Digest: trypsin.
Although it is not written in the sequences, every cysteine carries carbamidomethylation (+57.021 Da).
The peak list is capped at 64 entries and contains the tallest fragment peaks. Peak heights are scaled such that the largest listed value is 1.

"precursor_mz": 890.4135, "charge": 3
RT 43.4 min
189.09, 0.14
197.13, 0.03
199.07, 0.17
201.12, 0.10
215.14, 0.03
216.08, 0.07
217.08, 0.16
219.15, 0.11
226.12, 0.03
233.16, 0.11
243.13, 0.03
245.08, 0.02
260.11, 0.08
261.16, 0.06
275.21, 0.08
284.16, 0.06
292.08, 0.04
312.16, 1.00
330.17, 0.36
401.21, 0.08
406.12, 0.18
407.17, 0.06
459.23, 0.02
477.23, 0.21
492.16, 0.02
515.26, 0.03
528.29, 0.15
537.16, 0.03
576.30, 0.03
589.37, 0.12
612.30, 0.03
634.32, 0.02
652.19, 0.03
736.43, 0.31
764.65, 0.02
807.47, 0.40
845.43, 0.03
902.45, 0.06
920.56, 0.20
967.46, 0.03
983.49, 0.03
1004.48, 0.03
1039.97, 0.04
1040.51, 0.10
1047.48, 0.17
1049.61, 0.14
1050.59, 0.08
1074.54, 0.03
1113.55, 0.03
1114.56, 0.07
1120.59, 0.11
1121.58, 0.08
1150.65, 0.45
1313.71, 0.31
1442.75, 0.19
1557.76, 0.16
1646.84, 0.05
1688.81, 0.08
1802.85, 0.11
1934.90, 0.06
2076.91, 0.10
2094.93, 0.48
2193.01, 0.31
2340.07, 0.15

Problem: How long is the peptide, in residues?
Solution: The peptide is 22 residues long.

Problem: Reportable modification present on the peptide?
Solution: The answer is no.

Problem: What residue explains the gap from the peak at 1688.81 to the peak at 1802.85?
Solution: The residue matching the gap of 114.04 is asparagine (N), residue mass 114.04.

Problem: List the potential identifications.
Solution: DTLFVCMNMDEYTELAFSNLKK
Confidence: 99%

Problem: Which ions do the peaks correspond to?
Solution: 189.09: a2 | 197.13: internal-TL-H2O | 199.07: b2-H2O | 215.14: internal-TL | 217.08: b2 | 233.16: internal-LF-CO | 243.13: internal-EL | 245.08: internal-DE | 260.11: internal-VC | 261.16: internal-LF | 275.21: y2 | 292.08: internal-CM | 312.16: b3-H2O | 330.17: b3 | 406.12: internal-CMN | 407.17: internal-FVC | 459.23: b4-H2O | 477.23: b4 | 492.16: internal-MNMD | 537.16: internal-CMNM | 576.30: b5 | 589.37: y5 | 736.43: y6 | 807.47: y7 | 920.56: y8 | 967.46: y16^2+ | 1047.48: y17^2+ | 1049.61: y9 | 1150.65: y10 | 1313.71: y11 | 1442.75: y12 | 1557.76: y13 | 1688.81: y14 | 1802.85: y15 | 2076.91: y17-NH3 | 2193.01: y18 | 2340.07: y19

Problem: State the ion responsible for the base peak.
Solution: m/z 312.16, ion b3-H2O, the first 3 residues (DTL), charge 1+ after loss of water.